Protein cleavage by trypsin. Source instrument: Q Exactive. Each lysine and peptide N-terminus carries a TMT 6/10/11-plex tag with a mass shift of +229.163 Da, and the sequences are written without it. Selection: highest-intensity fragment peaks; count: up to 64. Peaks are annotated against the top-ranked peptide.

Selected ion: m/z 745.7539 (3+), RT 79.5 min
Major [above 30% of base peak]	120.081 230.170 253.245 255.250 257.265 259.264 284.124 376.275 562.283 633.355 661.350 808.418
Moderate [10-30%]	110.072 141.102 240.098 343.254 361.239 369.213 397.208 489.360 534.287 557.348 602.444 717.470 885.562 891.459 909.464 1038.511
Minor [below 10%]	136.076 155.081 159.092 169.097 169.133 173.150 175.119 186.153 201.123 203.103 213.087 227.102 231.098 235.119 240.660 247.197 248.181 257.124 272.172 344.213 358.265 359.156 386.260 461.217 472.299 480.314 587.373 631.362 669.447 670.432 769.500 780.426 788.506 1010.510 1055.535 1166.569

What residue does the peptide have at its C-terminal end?
K = lysine.

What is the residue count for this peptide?
15 amino acid residues.

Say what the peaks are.
376.275 [y1] | 489.360 [y2] | 602.444 [y3] | 717.470 [y4] | 788.506 [y5] | 885.562 [y6] | 344.213 [b1] | 562.283 [b2] | 661.350 [b3] | 808.418 [b4] | 909.464 [b5] | 1038.511 [b6] | 1166.569 [b7] | 358.265 [y1-H2O] | 891.459 [b5-H2O] | 534.287 [a2] | 633.355 [a3] | 780.426 [a4] | 1010.510 [a6] | 141.102 [internal PA-CO] | 169.097 [internal PA] | 203.103 [internal TE-CO] | 213.087 [internal TE-H2O] | 231.098 [internal TE] | 284.124 [internal PAD] | 359.156 [internal TEQ] | 397.208 [internal LPAD] | 120.081 [imm F] | 159.092 [imm W] | 230.170 [whole tag]

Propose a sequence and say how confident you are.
{"NW[+31.9898]VFTEQALPADLIK": "good, 90%"}